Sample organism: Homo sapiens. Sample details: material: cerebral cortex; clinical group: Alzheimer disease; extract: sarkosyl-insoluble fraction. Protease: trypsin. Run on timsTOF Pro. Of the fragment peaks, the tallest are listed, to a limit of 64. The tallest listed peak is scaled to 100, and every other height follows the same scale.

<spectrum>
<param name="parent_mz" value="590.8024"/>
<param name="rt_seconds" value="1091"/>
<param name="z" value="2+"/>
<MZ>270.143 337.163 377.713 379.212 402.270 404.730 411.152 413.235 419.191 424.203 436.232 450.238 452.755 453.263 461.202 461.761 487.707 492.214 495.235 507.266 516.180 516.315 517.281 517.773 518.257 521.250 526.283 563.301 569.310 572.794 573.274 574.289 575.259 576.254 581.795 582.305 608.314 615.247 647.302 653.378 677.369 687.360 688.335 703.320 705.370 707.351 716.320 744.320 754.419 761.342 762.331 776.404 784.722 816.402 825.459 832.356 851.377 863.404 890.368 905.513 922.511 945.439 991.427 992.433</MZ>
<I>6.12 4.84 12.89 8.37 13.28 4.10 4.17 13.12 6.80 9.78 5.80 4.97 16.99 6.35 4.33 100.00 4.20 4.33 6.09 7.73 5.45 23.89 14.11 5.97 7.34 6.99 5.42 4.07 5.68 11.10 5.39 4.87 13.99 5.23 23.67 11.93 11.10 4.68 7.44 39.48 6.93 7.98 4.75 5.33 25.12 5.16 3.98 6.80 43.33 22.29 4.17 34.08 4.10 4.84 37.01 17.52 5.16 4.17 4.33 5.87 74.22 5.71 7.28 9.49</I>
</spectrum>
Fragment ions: y4 at 402.27 | y5 at 516.32 | y6 at 653.38 | y7 at 754.42 | y7^2 at 377.71 | y8 at 825.46 | y8^2 at 413.24 | y9 at 922.51 | y9^2 at 461.76 | y10^2 at 526.28 | y9-H2O^2 at 452.76 | y10-H2O^2 at 517.28 | y10-NH3^2 at 517.77 | b8-H2O at 832.36 | b9-H2O at 945.44 | parent-H2O^2 at 581.80 | internal PAT at 270.14 | internal HNAL at 436.23 | internal PATHN at 521.25
Top hit: EEPATHNALAK (prob. 99%)
PTMs: none; Precursor error: +1.6 ppm; Backbone bonds with an ion: 7 of 10; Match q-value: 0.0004; Measured neutral mass: 1179.590 Da; Stretches of unproven order: A8-K11